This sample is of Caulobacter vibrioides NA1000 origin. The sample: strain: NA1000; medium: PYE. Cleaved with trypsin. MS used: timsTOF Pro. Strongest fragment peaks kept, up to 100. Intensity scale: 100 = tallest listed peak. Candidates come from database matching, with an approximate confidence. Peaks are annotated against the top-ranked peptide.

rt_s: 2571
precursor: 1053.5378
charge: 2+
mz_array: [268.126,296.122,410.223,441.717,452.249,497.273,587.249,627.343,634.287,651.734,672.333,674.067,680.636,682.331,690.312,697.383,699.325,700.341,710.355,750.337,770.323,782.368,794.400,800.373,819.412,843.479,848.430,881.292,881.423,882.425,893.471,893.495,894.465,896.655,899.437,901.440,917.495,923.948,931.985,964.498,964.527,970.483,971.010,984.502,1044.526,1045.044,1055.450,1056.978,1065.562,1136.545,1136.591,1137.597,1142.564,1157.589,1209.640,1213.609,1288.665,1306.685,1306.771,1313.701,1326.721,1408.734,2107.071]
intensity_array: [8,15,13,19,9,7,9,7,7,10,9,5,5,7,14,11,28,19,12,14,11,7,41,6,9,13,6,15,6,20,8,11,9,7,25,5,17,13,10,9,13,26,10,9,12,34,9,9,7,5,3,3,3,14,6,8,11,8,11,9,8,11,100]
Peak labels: 794.40 -> y7, 893.47 -> y8, 964.50 -> y9, 1065.56 -> y10, 1136.59 -> y11, 1306.69 -> y13, 699.33 -> b7, 800.37 -> b8, 899.44 -> b9, 970.48 -> b10, 1142.56 -> b12, 1213.61 -> b13, 1288.67 -> y13-H2O, 782.37 -> b8-H2O, 881.42 -> b9-H2O, 882.43 -> b9-NH3, 971.01 -> b20-H2O 2+, 1044.53 -> prec-H2O 2+, 1137.60 -> y11 isotope
Call: ASDPNTLTVAATAVPHAEVLE - probable, 90%
Modifications: none | Precursor mass error: -1.4 ppm | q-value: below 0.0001 | Source protein: Lipoprotein (CCNA_02747, A0A0H3CD03) | Species: Caulobacter vibrioides | Peptide ends: one end was not made by the enzyme